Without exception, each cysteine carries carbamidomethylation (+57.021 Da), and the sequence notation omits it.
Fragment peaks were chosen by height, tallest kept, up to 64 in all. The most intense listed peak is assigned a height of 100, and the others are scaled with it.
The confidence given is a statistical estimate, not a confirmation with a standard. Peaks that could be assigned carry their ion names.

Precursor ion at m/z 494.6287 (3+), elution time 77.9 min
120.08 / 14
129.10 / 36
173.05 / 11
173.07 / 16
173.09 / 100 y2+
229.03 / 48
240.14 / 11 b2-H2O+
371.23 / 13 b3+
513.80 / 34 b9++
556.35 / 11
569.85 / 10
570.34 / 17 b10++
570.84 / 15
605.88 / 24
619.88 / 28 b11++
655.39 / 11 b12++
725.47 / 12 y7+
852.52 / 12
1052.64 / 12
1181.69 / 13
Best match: KELSDIALRIVAPG
Estimated confidence: highly likely
Lower-ranked matches: -
Modifications: none
Formula: C66H116N18O20
Calculated mass: 1480.8613 Da
Bond coverage: 6 of 13
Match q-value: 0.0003
Source protein: Fructose-bisphosphate aldolase C (ALDOC, P09972)
Residues: 14-27
Organism: Homo sapiens
Order not fixed by the main ion series: K1-L3, S4-A7, L8-R9, P13-G14

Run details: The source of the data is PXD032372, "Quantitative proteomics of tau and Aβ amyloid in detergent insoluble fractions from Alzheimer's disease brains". Sample: Homo sapiens. Sample conditions: material: frontal cortex; clinical group: Alzheimer's disease. Proteins were subjected to digestion with Lys-N. MS instrument: Orbitrap Eclipse | fragmentation: HCD.